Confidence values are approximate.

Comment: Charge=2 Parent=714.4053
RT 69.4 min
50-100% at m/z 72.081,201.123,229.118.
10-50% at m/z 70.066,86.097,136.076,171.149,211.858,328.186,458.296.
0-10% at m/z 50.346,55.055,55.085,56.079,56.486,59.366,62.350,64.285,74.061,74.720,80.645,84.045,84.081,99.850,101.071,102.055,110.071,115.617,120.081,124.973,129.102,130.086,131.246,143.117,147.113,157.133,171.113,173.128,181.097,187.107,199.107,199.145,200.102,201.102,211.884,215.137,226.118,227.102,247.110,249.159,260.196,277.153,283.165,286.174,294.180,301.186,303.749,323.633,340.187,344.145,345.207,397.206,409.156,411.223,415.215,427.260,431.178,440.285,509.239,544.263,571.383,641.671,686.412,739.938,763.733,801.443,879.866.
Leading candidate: DLVVSLDDLPTIK
How sure: confident
Close rivals: none close
PTMs: none
Calculated monoisotopic mass: 1426.7919 Da
Precursor error: +2.9 ppm
Matched intensity: 74%
Bond coverage: 9 of 12
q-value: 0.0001
Measured neutral mass: 1426.796 Da
Fragment annotation: immonium P (70.066), immonium V (72.081), immonium T (74.061), immonium K-NH3 (84.081), immonium L/I (86.097), y1-H2O (129.102), y1-NH3 (130.086), y1 (147.113), internal PT-CO (171.113), internal VV-CO (171.149), internal PT-H2O (181.097), internal VS (187.107), internal PT (199.107), internal VV (199.145), a2 (201.123), internal TI (215.137), b2 (229.118), y2 (260.196), internal VVS (286.174), b3 (328.186), internal LDD (344.145), internal VSLD (415.215), b4 (427.260), internal SLDD (431.178), y4-H2O (440.285), y4 (458.296), y5 (571.383), y6 (686.412), y7 (801.443)

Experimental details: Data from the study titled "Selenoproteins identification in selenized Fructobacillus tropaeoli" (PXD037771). Species of origin: Fructobacillus tropaeoli. Conditions of this sample: strain: CRL 2034; material: cell-free extract; medium: MRSf; time: 24 h growth; extract: size-exclusion chromatography selenium peak fraction, trypsin digest. The protein sample was treated with trypsin for digestion. Acquisition details: instrument Q Exactive HF, fragmentation HCD.